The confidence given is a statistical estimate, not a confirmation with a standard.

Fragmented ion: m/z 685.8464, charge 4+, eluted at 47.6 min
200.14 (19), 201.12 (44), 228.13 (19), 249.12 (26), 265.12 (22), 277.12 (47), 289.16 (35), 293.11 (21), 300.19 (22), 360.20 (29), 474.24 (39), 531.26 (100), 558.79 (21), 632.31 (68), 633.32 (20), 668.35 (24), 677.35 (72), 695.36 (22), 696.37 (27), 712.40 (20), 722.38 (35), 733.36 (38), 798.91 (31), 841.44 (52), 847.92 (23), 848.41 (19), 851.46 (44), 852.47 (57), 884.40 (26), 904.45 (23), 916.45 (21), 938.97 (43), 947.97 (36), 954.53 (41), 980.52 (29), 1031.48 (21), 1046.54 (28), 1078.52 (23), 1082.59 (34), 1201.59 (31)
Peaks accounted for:
y3 +GGR: 289.16
y4 +A: 360.20
y5 +N: 474.24
y6 +G: 531.26
y7 +T: 632.31
y8 +T: 733.36
y17^2: 798.91
b2 +TV: 201.12
b3 +V: 300.19
b7: 722.38
b9 +PD(-h2o): 916.45
b10 +D: 1031.48
b12 +LG: 1201.59
b17^2: 847.92
b18^2 +L: 904.45
b19^2 +S: 947.97
b14-H2O^2: 677.35
b19-H2O^2: 938.97
GLG internal: 228.13
Hits:
1. TVVVHADPD(-h2o)DLGLGGHELSLTTGNAGGR, probability 0.70
2. TVVVHADPDD(-h2o)LGLGGHELSLTTGNAGGR, probability 0.20
3. other, probability 0.10
These differ only in where the modification sits.
Source protein: Superoxide dismutase [Cu-Zn] (PSYICH_LOCUS7006, A0A9P0CWJ3); Location: 116-143; Precursor neutral mass: 2739.356 Da

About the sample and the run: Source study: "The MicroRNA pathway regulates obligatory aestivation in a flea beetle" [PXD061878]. Source organism: Psylliodes chrysocephalus. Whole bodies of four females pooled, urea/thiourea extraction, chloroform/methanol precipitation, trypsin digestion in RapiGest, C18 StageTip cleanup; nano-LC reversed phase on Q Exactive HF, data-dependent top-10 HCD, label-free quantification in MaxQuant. Conditions of this sample: material: whole body, adult females (pool of 4). Digestion of the proteins employed trypsin. Fragmentation type: HCD.